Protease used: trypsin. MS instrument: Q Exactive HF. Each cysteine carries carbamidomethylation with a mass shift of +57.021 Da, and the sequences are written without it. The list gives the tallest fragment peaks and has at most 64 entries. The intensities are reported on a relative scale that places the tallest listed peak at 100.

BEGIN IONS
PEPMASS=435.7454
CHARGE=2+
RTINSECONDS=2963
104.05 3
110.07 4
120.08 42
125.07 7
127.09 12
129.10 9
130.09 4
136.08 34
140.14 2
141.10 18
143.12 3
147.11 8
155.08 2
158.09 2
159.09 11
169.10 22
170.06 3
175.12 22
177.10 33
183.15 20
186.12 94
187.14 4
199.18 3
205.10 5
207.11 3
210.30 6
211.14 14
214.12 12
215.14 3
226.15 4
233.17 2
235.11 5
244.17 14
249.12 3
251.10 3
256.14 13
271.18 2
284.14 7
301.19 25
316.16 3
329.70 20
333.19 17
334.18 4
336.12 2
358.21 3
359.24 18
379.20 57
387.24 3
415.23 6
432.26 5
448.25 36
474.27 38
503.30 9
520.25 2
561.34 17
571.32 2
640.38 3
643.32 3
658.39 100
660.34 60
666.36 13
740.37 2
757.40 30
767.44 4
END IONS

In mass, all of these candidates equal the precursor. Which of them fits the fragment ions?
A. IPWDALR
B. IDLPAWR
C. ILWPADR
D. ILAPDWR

A = IPWDALR. Per candidate, the matched b and y ions number 7 for A, 3 for B, 3 for C and 3 for D.

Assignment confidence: 99%
Annotated peaks: 158.09 -> y1-NH3; 159.09 -> Imm-W; 175.12 -> y1; 183.15 -> a2; 211.14 -> b2; 271.18 -> y2-NH3; 359.24 -> y3; 379.20 -> y6²⁺; 474.27 -> y4; 643.32 -> y5-NH3; 660.34 -> y5; 740.37 -> y6-NH3; 757.40 -> y6